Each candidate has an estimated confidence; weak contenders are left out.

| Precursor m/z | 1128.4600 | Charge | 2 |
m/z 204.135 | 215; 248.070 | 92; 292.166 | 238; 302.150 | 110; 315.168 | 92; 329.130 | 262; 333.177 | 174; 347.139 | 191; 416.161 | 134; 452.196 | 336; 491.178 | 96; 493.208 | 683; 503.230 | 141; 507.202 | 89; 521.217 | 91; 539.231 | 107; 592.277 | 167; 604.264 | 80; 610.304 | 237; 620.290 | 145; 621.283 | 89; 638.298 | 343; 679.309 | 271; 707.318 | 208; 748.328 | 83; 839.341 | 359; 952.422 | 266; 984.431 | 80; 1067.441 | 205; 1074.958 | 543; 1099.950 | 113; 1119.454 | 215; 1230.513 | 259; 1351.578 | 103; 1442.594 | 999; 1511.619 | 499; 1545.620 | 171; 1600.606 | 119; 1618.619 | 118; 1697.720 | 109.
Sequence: YKC[Carbamidomethyl]SVC[Carbamidomethyl]P[Oxidation]DYDLC[Carbamidomethyl]SVC[Carbamidomethyl]EGK
Estimated probability: 0.75
Neutral mass: 2254.905 Da
Peak labels:
204.135: y2
248.070: int. C[Carbamidomethyl]S
292.166: b2
315.168: y3-H2O
329.130: int. C[Carbamidomethyl]SV-H2O
333.177: y3
347.139: int. C[Carbamidomethyl]SV
452.196: b3
493.208: y4
521.217: b4-H2O
539.231: b4
592.277: y5
610.304: a5
620.290: b5-H2O
638.298: b5
679.309: y6
839.341: y7
952.422: y8
1119.454: p-H2O(2+)
1230.513: y10
1600.606: y13-H2O
1618.619: y13

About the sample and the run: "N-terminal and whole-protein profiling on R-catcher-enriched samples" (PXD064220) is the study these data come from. The sample originates from Homo sapiens. The sample: material: cell line lysate, R-catcher-enriched proteins; treatment: R-catcher pull-down (N-terminal arginylation binder); extract: whole-protein tryptic digest, high-pH RPLC fractionated; fraction: high-pH fraction 10. Proteins were digested with trypsin. Spectra were acquired by HCD fragmentation; the instrument was Q Exactive.